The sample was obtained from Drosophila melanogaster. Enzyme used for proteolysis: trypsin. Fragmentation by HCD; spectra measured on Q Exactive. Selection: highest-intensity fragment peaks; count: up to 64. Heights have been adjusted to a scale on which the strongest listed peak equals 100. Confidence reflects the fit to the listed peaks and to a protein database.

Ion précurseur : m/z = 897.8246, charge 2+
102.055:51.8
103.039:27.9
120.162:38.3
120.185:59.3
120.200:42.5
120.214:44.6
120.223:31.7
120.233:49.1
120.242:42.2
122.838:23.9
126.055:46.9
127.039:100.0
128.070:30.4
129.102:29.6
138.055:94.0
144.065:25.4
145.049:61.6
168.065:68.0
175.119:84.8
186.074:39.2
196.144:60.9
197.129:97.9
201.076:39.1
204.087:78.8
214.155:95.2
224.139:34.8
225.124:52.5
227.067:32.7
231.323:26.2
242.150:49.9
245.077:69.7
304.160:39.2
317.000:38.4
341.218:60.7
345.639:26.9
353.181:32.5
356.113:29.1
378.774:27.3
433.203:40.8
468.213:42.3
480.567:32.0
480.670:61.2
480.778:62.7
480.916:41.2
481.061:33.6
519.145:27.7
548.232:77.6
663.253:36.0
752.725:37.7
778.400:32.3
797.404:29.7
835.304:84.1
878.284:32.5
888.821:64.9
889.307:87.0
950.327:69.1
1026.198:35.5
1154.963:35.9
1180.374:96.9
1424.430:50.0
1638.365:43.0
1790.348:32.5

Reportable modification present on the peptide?
No modification to report.

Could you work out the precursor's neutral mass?
That works out to 1793.635 Da: (m/z − 1.00728) × 2.

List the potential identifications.
QLEDEDDDGDDDEER
Chance of being right: 99%

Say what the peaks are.
y1 at 175.12, y2 at 304.16, y3 at 433.20, y4 at 548.23, y5 at 663.25, y7 at 835.30, y8 at 950.33, y10 at 1180.37, y12 at 1424.43, b2 at 242.15, b2-H2O at 224.14, b2-NH3 at 225.12, b3-H2O at 353.18, b4-H2O at 468.21, a2 at 214.16, p-H2O++ at 888.82, p-NH3++ at 889.31, imm E at 102.06

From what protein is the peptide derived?
LD45152p (Sf3b2, Q9VQK7), residues 278 to 292.